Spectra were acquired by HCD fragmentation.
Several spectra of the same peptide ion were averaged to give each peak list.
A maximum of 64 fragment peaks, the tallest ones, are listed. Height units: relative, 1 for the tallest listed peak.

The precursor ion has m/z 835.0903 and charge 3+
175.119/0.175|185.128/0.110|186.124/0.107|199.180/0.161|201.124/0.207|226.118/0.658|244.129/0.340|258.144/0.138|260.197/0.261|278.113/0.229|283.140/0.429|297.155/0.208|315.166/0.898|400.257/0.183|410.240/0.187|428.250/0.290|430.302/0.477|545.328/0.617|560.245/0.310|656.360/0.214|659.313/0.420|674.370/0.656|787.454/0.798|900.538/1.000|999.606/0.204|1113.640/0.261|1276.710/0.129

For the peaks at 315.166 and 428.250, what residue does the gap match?
The step is 113.084; leucine or isoleucine (L/I) has residue mass 113.084 and matches it.

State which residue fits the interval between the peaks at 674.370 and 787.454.
Here the gap is 113.084, a match for leucine or isoleucine (L/I) with its residue mass of 113.084.

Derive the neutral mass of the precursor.
2502.249 Da [(m/z − 1.00728) × 3].

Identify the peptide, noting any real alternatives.
GSVAIDDEGTPGQYNVLIEN[Deamidated]GILK
ID confidence: 99%

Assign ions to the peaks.
y2	260.20
y4	430.30
y5	545.33
y6	674.37
y7	787.45
y8	900.54
y9	999.61
y10	1113.64
y11	1276.71
b3	244.13
b4	315.17
b5	428.25
y6-H2O	656.36
b3-H2O	226.12
b4-H2O	297.16
b5-H2O	410.24
a5	400.26
internal-AI	185.13
internal-SVA	258.14
internal-YN	278.11
internal-PGQ	283.14
internal-PGQYN	560.25
internal-PGQYNV	659.31

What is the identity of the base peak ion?
m/z 900.538 is assigned as y8, that is, the last 8 residues (LIENGILK), charge 1+.

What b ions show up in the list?
b3, b4 and b5.

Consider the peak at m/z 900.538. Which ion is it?
The ion at m/z 900.538 is y8, corresponding to the last 8 residues (LIENGILK), charge 1+.